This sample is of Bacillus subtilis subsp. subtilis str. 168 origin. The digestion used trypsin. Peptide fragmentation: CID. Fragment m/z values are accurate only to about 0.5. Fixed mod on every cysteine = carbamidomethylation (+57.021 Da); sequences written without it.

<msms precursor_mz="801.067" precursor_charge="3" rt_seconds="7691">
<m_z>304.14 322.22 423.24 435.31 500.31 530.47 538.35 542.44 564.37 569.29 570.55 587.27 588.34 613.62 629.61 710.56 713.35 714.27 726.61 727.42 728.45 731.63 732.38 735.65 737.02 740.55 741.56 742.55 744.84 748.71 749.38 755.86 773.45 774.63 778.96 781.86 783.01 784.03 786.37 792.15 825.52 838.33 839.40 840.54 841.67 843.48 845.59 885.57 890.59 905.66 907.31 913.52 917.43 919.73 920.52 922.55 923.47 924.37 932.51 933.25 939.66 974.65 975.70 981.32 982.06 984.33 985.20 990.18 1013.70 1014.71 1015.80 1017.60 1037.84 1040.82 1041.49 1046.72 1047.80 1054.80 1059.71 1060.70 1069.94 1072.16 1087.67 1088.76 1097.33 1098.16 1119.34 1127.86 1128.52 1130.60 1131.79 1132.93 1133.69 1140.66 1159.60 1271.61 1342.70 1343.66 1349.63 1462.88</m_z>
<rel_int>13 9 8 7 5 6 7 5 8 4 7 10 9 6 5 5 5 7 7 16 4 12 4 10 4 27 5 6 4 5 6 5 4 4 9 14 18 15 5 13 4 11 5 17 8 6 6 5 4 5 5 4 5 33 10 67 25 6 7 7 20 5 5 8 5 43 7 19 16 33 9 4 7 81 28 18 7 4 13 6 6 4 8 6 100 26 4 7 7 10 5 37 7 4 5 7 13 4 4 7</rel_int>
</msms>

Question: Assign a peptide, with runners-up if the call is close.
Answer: HAILEYLVNSMAHPTADDIYK (confidence 99%)

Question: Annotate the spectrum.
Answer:
  423.24 y3 +IYK
  538.35 y4 +D
  825.52 y7 +TAD
  922.55 y8 +P
  1059.71 y9 +H
  1130.60 y10 +A
  781.86 y14++
  838.33 y15++ +L
  919.73 y16++ +Y
  984.33 y17++ +E
  1040.82 y18++ +L
  1097.33 y19++ +I
  1132.93 y20++ +A
  322.22 b3 +HAI
  435.31 b4 +L
  564.37 b5 +E
  727.42 b6 +Y
  840.54 b7 +L
  939.66 b8 +V
  1140.66 b10 +NS
  1342.70 b12 +MA
  740.55 b13++ +H
  932.51 b17++
  990.18 b18++ +D
  1046.72 b19++ +I
  1041.49 y9-H2O
  728.45 b6 isotope
  841.67 b7 isotope
  923.47 y8 isotope
  1060.70 y9 isotope
  1131.79 y10 isotope
  1343.66 b12 isotope

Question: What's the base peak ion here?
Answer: The ion at m/z 1097.33 is y19++, corresponding to the last 19 residues (ILEYLVNSMAHPTADDIYK), charge 2+.

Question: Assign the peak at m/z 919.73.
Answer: Ion y16++ is the peak at m/z 919.73: the last 16 residues (YLVNSMAHPTADDIYK), charge 2+.

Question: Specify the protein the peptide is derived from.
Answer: Peroxide operon regulator (perR, P71086), residues 25 to 45.